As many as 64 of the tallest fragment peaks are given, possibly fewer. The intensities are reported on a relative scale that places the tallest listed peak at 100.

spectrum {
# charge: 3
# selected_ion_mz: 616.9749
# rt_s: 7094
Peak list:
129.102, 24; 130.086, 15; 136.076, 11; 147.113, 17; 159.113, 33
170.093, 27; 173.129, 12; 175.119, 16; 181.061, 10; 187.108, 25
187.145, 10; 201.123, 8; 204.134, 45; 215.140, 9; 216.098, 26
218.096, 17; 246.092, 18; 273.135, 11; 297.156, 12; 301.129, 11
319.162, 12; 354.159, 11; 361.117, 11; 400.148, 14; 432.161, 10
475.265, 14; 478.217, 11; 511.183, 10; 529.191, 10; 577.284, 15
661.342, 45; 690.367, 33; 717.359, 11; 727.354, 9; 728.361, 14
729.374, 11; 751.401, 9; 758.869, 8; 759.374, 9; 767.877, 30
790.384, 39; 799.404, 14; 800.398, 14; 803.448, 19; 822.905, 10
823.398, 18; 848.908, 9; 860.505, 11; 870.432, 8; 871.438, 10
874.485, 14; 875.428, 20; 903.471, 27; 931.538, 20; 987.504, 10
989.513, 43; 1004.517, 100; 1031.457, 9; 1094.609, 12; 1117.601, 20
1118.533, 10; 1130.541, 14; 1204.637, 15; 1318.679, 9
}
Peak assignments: 147.11: y1 +K; 204.13: y2 +G; 319.16: y3 +N(+0.98); 475.27: y4 +R; 661.34: y5 +W; 790.38: y6 +E; 903.47: y7 +L; 1004.52: y8 +T; 1117.60: y9 +I; 1204.64: y10 +S; 1318.68: y11 +N; 717.36: y12++ +D; 767.88: y13++ +T; 875.43: y15++ +SQ; 187.11: b2 +VS; 823.40: b14++; 129.10: y1-H2O; 130.09: y1-NH3; 758.87: y13-H2O++; 759.37: y13-NH3++; 822.91: y14-H2O++; 297.16: b3-H2O; 159.11: a2; 173.13: int SI-CO; 187.15: int IT-CO; 201.12: int SI; 215.14: int IT; 216.10: int SQ
Candidate: VSQTDNSITLEWRN(+0.98)GK, probability 99%
Modifications: deamidation on N14 | Molecular formula: C78H125N23O29 | Share of listed intensity explained: 55% | From protein: Tenascin (TNC, P24821) | Organism: Homo sapiens | Order not shown by the fragments: none

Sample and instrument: The biological source of the sample is Homo sapiens. Conditions of this sample: material: high-grade serous ovarian tumour tissue; clinical group: high-grade serous ovarian cancer. Protease: trypsin. Fragmentation was carried out by HCD.